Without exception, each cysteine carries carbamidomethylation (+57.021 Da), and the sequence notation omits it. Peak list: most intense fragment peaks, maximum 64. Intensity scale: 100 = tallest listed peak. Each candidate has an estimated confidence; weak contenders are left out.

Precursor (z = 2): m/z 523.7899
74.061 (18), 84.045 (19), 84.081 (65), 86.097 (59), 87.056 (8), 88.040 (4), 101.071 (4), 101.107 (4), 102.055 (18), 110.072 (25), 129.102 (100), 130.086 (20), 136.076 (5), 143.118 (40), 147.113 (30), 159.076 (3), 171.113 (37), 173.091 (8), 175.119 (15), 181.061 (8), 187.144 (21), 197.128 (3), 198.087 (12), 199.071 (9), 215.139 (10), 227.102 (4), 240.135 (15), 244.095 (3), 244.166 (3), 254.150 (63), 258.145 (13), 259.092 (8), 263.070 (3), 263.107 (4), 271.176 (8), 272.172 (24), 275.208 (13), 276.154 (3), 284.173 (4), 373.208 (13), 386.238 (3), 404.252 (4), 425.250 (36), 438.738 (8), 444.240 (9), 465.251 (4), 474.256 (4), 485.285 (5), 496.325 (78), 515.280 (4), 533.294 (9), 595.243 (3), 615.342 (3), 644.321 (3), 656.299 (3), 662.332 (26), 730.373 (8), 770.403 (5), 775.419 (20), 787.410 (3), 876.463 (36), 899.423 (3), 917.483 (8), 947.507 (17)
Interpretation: VATLEEEKK (prob. 99%)
Elemental formula: C45H79N11O17; Monoisotopic mass: 1045.5655 Da; Share of listed intensity explained: 67%; Bonds covered: 8 of 8; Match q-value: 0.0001; Protein match: Kinesin light chain (MEDL_11661, A0A8S3QPN7); Location: 148-156; Measured neutral mass: 1045.565 Da; Stretches of unproven order: none
Fragment annotation: imm T (74.061), imm E-H2O (84.045), imm K-NH3 (84.081), imm L/I (86.097), imm K (101.107), imm E (102.055), y1-H2O (129.102), y1-NH3 (130.086), a2 (143.118), y1 (147.113), b2 (171.113), int(AT) (173.091), int(TL-CO) (187.144), int(TL-H2O) (197.128), int(TL) (215.139), a3 (244.166), b3-H2O (254.150), y4-H2O++ (258.145), int(EE) (259.092), y2 (275.208), y3-H2O (386.238), y3 (404.252), y7++ (438.738), y8-H2O++ (465.251), y8++ (474.256), p-NH3++ (515.280), y4 (533.294), y5-H2O (644.321), y5 (662.332), y6 (775.419), y7 (876.463), y8 (947.507)

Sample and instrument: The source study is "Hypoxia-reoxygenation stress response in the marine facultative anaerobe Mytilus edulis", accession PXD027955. Biological source: Mytilus edulis. Recorded for this sample: material: digestive gland mitochondria; extract: phosphoprotein enrichment; treatment: normoxic control. enzyme=trypsin. Instrument | Q Exactive.